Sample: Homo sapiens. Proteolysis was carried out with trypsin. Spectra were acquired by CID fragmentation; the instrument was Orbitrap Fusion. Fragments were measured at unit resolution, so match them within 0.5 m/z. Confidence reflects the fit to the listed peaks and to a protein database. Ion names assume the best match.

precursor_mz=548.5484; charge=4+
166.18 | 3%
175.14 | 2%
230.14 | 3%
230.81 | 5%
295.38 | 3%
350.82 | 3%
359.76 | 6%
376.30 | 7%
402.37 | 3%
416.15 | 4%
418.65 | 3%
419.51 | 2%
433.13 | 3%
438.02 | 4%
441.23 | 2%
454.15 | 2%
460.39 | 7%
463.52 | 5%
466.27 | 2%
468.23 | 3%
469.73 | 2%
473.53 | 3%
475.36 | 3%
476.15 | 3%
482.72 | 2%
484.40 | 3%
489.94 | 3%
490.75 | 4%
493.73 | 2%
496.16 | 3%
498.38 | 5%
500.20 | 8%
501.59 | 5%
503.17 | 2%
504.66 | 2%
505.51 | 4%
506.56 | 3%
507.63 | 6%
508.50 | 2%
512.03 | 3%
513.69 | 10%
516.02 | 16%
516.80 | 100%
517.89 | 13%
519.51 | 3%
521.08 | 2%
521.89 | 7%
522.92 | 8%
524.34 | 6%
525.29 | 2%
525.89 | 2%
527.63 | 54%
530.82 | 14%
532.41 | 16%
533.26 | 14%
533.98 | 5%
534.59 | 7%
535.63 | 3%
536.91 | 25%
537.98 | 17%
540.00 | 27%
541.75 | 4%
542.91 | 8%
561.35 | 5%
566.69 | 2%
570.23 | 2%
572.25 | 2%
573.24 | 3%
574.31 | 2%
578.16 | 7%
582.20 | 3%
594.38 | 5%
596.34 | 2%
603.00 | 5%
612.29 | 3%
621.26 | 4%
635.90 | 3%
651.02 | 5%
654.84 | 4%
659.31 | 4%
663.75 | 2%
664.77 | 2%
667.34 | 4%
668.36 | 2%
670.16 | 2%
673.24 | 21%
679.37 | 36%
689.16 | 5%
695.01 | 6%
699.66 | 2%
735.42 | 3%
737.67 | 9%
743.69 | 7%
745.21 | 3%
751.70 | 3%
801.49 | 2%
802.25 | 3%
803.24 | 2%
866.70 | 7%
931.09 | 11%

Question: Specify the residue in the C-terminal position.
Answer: Arginine (R)

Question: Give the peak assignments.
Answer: 175.14 (y1) | 561.35 (b3) | 673.24 (b8 2+ or b13 3+) | 737.67 (b9 2+) | 931.09 (y13 2+ or b12 2+)

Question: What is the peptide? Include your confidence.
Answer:
* (+229.16)-TETQNALK(+229.16)EEEERR: 99%

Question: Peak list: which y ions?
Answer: y1.

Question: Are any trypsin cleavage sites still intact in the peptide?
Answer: Yes: after K8 and R13 (2 in all).

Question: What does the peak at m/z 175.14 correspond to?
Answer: The m/z 175.14 peak is y1, meaning the last residue (R), charge 1+.